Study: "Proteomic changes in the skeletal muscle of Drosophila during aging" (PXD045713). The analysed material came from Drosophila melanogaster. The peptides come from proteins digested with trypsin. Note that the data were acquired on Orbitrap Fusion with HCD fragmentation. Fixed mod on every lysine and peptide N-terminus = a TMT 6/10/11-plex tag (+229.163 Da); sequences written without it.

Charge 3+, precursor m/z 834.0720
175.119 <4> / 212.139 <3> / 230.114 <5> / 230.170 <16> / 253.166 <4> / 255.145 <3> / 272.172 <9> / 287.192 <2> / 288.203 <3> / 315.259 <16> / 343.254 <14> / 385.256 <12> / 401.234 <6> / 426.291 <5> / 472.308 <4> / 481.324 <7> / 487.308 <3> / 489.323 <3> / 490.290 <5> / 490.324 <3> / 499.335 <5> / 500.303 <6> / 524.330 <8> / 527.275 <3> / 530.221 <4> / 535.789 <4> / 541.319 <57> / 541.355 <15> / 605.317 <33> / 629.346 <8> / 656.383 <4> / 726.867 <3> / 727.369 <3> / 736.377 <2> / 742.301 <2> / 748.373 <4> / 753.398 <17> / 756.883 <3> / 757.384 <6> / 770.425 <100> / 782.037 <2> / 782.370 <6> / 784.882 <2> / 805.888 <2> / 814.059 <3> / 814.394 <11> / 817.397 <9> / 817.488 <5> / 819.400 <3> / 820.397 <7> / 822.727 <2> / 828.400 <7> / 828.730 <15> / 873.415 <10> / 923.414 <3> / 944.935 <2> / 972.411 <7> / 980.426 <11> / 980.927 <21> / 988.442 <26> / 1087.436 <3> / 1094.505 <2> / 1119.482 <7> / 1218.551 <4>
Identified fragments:
175.119 → y1 +R
272.172 → y2 +P
541.355 → y4 +IR
656.383 → y5 +D
535.789 → y8++ +REE
756.883 → y12++
814.394 → y13++ +D
287.192 → b1 +G
401.234 → b2 +N
500.303 → b3 +V
629.346 → b4 +E
873.415 → b6 +ED
988.442 → b7 +D
1119.482 → b8 +M
1218.551 → b9 +V
980.426 → b15++
255.145 → y2-NH3
524.330 → y4-NH3
527.275 → y8-NH3++
748.373 → y12-NH3++
805.888 → y13-NH3++
472.308 → a3
828.400 → precursor-NH3+++
530.221 → internal-DREE
742.301 → internal-PDREED
230.170 → intact tag
828.730 → precursor-NH3+++ 13C
980.927 → b15++ 13C
Ranked matches:
- GNVEEDDMVPDREEDIRPR - 0.99
Modified residues: only the fixed ones; Share of listed intensity explained: 38%; Bond coverage: 13 of 18; Protein match: Transportin-1 (Tnpo, O76331); Protein positions: 318-336; Measured neutral mass: 2499.194 Da; Stretches of unproven order: E5-D6, P10-D11, R12-E14, I16-R17